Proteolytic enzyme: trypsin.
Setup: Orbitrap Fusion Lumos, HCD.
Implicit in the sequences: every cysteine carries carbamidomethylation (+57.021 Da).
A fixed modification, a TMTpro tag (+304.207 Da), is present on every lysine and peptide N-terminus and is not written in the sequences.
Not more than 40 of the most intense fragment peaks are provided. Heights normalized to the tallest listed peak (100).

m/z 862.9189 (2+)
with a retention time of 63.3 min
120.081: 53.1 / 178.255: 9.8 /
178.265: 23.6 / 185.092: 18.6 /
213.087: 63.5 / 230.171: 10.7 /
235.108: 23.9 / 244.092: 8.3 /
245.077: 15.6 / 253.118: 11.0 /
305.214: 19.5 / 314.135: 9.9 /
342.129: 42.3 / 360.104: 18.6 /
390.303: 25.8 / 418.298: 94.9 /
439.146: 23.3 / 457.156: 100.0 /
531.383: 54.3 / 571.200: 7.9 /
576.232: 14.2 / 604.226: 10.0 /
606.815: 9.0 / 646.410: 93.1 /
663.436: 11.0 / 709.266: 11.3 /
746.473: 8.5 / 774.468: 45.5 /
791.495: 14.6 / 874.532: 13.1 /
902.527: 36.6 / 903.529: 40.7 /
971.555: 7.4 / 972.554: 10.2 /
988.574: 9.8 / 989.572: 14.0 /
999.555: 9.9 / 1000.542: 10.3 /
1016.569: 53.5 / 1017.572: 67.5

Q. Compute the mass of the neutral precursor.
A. It comes to 1723.823 Da, via (m/z − 1.00728) × 2.

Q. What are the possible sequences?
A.
1. LLDQQNPDEDFS (very high)

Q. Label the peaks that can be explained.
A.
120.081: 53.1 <imm(F)> / 178.255: 9.8 <?> /
178.265: 23.6 <?> / 185.092: 18.6 <int(PD-28)> /
213.087: 63.5 <int(PD)> / 230.171: 10.7 <?> /
235.108: 23.9 <y2-18> / 244.092: 8.3 <int(DQ)> /
245.077: 15.6 <int(DE)> / 253.118: 11.0 <y2> /
305.214: 19.5 <intact tag> / 314.135: 9.9 <?> /
342.129: 42.3 <int(PDE)> / 360.104: 18.6 <int(DED)> /
390.303: 25.8 <a1> / 418.298: 94.9 <b1> /
439.146: 23.3 <?> / 457.156: 100.0 <int(PDED)> /
531.383: 54.3 <b2> / 571.200: 7.9 <?> /
576.232: 14.2 <?> / 604.226: 10.0 <int(PDEDF)> /
606.815: 9.0 <?> / 646.410: 93.1 <b3> /
663.436: 11.0 <?> / 709.266: 11.3 <y6> /
746.473: 8.5 <a4> / 774.468: 45.5 <b4> /
791.495: 14.6 <?> / 874.532: 13.1 <a5> /
902.527: 36.6 <b5> / 903.529: 40.7 <b5 isotope> /
971.555: 7.4 <?> / 972.554: 10.2 <?> /
988.574: 9.8 <a6> / 989.572: 14.0 <?> /
999.555: 9.9 <?> / 1000.542: 10.3 <?> /
1016.569: 53.5 <b6> / 1017.572: 67.5 <b6 isotope>

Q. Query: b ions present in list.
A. b1, b2, b3, b4, b5 and b6.

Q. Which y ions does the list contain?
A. y2 and y6.

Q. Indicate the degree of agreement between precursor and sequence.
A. The m/z should be 862.9186 in theory, so the error is +0.4 ppm.